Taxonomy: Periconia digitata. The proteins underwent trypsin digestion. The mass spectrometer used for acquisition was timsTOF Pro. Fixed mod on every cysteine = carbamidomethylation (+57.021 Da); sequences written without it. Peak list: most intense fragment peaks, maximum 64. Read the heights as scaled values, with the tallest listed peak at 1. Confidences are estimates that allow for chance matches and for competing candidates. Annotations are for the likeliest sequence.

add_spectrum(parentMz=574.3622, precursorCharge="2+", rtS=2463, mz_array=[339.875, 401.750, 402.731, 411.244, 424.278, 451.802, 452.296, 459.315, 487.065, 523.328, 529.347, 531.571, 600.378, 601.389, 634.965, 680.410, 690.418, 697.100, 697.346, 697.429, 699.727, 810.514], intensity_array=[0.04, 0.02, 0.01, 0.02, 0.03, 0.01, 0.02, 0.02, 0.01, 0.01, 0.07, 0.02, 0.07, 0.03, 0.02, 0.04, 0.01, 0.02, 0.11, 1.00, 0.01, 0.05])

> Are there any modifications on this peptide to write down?
Yes, the peptide bears cyclisation to pyroglutamate on the N-terminus.

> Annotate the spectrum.
y5 (529.347); y6 (600.378); y7 (697.429); y8 (810.514); b7 (690.418); y7-NH3 (680.410)

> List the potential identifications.
#1 [-17.0265]-QILLPAAVLAR | 0.99

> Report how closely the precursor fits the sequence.
Against the calculated m/z of 574.3635, the error is -2.3 ppm.

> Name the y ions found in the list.
y5, y6, y7 and y8.

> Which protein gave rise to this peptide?
V-type proton ATPase subunit H (PDIGIT_LOCUS836, A0A9W4U521), residues 312 to 322.